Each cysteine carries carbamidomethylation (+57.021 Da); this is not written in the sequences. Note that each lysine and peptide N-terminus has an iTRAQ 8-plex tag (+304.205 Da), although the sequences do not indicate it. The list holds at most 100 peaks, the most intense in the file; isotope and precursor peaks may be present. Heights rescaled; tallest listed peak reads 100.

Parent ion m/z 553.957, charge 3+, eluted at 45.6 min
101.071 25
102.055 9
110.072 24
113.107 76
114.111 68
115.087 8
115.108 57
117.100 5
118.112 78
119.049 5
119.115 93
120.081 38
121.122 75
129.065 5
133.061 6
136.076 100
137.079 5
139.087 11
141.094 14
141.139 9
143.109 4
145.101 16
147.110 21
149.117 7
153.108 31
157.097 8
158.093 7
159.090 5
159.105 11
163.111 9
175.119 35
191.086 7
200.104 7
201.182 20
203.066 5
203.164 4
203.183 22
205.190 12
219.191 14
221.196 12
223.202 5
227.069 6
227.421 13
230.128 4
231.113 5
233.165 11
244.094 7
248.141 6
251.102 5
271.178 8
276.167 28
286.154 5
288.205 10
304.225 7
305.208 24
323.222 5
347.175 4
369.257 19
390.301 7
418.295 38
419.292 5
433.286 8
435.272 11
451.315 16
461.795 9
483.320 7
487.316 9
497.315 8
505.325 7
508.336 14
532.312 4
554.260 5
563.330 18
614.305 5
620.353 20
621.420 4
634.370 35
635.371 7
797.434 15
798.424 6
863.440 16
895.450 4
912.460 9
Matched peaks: imm(Q) (101.071); reporter (113.107); reporter (114.111); reporter (115.108); reporter (118.112); reporter (119.115); reporter (121.122); imm(Y) (136.076); imm(Y) M+1 (137.079); y1-NH3 (158.093); y1 (175.119); y2-NH3 (271.178); y2 (288.205); a1 (390.301); b1 (418.295); y3 (435.272); b2-H2O (487.316); b2 (505.325); y4 (563.330); b3 (620.353); y5 (634.370); y5 M+1 (635.371); y6 (797.434); b5 (863.440); y7 (912.460)
Sequence: LSDQDYAQFIR
Confidence: 99%
Not ruled out: n/a
Mods: only the fixed ones; Formula: C67[13C]7H114N19[15N]O23; Cleavages seen: 10 of 10; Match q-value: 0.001; Protein match: Small ribosomal subunit protein uS9m (MRPS9, A0A452FNQ6); Precursor neutral mass: 1658.849 Da; Residues whose order the peaks leave open: none

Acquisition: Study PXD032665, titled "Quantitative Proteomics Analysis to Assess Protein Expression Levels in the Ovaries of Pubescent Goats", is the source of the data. The material is from Capra hircus. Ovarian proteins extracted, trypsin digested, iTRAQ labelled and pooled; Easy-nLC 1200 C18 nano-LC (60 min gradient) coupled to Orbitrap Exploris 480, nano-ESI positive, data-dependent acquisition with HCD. Cleavage enzyme: trypsin.